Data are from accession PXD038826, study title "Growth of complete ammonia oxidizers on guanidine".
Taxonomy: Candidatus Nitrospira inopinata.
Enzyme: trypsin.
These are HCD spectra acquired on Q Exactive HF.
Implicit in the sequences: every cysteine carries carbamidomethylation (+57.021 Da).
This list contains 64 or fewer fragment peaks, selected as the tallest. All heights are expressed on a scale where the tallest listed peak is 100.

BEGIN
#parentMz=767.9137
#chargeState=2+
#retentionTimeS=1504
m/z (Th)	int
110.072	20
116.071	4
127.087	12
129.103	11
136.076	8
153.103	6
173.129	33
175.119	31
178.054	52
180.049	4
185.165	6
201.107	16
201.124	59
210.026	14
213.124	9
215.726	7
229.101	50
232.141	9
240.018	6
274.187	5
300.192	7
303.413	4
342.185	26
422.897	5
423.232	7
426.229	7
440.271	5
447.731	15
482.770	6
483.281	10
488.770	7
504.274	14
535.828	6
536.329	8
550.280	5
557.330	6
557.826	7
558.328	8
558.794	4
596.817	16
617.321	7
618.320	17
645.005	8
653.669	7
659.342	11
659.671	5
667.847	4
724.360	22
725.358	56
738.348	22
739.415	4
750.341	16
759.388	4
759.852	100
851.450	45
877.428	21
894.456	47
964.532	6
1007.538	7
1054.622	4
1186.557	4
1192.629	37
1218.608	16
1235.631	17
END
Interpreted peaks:
110.072	imm. H
173.129	a2
175.119	y1
201.124	b2
300.192	b3
342.185	internal PML
447.731	y7^2
483.281	y3
504.274	y8^2
618.320	y10^2
659.342	y11-NH3^2
877.428	y7-NH3
894.456	y7
1007.538	y8
1218.608	y10-NH3
1235.631	y10
Peptide: TVVPMLPAQDHK[Carbamyl]R (0.80); else something unlisted (0.20)